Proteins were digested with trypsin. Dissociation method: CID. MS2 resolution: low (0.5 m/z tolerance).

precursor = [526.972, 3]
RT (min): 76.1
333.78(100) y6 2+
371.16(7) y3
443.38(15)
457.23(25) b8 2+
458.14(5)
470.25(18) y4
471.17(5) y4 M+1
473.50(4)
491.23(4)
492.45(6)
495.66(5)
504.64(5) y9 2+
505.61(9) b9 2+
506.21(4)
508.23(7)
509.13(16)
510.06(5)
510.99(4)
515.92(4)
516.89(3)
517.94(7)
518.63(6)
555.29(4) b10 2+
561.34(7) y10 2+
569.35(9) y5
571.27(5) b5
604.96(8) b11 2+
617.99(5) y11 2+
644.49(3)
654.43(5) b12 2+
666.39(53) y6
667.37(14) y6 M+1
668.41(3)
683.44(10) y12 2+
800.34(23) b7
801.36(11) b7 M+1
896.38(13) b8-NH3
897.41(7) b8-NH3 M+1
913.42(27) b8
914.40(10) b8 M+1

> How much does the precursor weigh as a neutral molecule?
1577.894 Da = 3 × (m/z − 1.00728).

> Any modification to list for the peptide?
None.

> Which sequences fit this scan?
VNMILDNLPVVVPR, near certain

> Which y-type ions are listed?
y3, y4, y5, y6, y9, y10, y11 and y12.

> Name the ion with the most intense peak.
The ion observed at m/z 333.78 is y6 2+. It represents the last 6 residues (PVVVPR), charge 2+.